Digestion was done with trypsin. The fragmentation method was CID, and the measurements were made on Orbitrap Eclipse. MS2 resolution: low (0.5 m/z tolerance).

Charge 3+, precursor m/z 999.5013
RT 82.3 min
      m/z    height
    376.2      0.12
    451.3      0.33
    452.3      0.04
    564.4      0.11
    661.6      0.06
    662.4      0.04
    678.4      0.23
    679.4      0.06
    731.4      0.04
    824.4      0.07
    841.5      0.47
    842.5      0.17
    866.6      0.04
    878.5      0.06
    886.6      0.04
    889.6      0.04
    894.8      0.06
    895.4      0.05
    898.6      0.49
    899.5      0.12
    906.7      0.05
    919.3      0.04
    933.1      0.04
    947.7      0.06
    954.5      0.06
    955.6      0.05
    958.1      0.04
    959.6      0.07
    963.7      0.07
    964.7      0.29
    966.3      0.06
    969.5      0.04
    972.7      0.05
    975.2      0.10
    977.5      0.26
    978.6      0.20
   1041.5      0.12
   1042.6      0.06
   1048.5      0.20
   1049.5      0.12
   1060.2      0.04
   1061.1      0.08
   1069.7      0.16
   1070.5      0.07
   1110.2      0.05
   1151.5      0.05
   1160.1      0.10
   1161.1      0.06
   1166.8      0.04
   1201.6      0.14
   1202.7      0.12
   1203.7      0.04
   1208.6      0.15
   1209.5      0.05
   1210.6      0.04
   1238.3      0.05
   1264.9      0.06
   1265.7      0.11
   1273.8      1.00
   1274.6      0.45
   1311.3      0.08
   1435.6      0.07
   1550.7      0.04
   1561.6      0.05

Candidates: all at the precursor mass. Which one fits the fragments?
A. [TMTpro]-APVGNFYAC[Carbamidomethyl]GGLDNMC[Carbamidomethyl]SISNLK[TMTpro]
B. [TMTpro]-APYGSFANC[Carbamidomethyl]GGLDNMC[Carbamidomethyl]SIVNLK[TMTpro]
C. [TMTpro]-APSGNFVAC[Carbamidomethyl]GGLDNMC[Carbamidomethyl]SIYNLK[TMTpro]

(C)
Matching b and y ions: 7 for A, 6 for B and 22 for C.

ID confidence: 0.99
Labelled peaks: 1273.8 b21++; 898.6 b15++; 841.5 y4; 451.3 y1; 977.5 b7; 678.4 y3; 1048.5 b8; 842.5 y4 M+1; 1069.7 b18-H2O++; 1208.6 b9; 1201.6 y7; 376.2 b1; 1049.5 b8 M+1; 1202.7 y7 M+1; 1041.5 y6; 564.4 y2; 1265.7 b10; 1160.1 b19++; 975.2 y14++; 1311.3 y21++; 959.6 b7-H2O; 1435.6 b12; 954.5 y5; 679.4 y3 M+1; 878.5 b6; 1042.6 y6 M+1; 1209.5 b9 M+1; 955.6 y5 M+1; 1561.6 y10; 452.3 y1 M+1; 1550.7 b13; 866.6 y12++; 731.4 b5; 969.5 b16-H2O++; 1060.2 y16++